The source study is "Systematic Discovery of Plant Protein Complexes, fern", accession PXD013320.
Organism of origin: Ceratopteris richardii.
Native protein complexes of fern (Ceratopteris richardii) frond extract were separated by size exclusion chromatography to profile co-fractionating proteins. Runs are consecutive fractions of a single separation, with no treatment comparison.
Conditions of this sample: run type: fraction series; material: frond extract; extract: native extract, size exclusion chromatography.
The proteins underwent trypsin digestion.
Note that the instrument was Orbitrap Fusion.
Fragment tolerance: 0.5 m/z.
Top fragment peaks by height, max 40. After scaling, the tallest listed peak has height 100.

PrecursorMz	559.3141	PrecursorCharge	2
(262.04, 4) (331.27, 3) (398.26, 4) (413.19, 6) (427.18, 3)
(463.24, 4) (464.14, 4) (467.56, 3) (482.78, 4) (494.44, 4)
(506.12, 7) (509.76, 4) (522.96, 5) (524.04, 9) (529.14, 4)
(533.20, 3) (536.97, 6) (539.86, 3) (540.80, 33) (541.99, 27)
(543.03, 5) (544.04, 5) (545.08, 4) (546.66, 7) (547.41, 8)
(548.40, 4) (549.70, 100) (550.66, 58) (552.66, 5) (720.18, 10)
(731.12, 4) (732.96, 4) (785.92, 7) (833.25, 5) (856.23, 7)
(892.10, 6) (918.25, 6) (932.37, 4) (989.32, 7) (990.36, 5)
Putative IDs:
#1 KGVITLDESR (very strong)
Modifications: none
Calculated mass: 1116.6139 Da
Error: -0.2 ppm
Bond coverage: 6 of 9
Protein match: RuBisCO large subunit-binding protein subunit beta, chloroplastic (KP509_32G022500, A0A8T2QS04)
Position in protein: 255-264
Taxon: Ceratopteris richardii
Precursor neutral mass: 1116.614 Da
Stretches of unproven order: T5-L6, D7-E8, S9-R10
Annotated peaks: y2 262.04, b4 398.26, y4 506.12, y6 720.18, y7 833.25, b8 856.23, y8 932.37, y9 989.32, y9 isotope 990.36